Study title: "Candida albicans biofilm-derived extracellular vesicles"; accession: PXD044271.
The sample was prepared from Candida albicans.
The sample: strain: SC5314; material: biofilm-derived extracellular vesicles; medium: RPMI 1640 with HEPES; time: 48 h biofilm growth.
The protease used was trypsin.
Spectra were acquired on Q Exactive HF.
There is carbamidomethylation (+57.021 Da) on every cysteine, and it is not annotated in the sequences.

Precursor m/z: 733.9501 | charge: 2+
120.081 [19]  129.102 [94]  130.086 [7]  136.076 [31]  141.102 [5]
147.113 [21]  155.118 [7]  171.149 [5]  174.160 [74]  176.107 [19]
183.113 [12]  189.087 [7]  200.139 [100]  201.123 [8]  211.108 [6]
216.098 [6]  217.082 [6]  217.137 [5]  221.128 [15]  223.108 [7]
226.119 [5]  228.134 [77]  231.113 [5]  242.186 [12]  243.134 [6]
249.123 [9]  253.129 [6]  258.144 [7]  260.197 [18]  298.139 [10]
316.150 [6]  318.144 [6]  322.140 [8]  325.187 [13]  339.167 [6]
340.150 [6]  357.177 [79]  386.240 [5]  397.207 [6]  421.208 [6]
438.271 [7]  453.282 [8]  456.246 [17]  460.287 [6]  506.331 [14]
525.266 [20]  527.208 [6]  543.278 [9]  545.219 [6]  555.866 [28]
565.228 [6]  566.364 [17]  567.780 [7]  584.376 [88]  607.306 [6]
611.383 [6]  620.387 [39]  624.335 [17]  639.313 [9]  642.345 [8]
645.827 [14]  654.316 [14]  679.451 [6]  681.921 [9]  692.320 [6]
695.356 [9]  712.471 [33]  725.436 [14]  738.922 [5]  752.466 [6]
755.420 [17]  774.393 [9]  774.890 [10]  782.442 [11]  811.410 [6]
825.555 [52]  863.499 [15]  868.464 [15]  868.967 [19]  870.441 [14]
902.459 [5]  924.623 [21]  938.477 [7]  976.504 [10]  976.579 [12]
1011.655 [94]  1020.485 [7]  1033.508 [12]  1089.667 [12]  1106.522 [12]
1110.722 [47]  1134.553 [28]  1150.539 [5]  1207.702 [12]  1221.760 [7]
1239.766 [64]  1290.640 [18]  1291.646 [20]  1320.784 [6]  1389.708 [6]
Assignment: NIEVSVLKPGAVIK (prob. 99%)
Modifications: none
Elemental formula: C67H119N17O19
Share of listed intensity explained: 61%
Bond coverage: 9 of 13
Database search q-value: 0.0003
Protein's organism: Candida albicans
Peaks accounted for:
147.113  y1
260.197  y2
584.376  y6
712.471  y7
825.555  y8
924.623  y9
1011.655  y10
506.331  y10²⁺
1110.722  y11
555.866  y11²⁺
1239.766  y12
620.387  y12²⁺
228.134  b2
357.177  b3
456.246  b4
543.278  b5
642.345  b6
1207.702  b12
1320.784  b13
129.102  y1-H2O
130.086  y1-NH3
242.186  y2-H2O
1221.760  y12-H2O
611.383  y12-H2O²⁺
211.108  b2-NH3
339.167  b3-H2O
340.150  b3-NH3
525.266  b5-H2O
624.335  b6-H2O
200.139  a2
725.436  precursor-NH3²⁺
226.119  int. PGA
243.134  int. IE
298.139  int. EVS-H2O
316.150  int. EVS
325.187  int. PGAV
438.271  int. PGAVI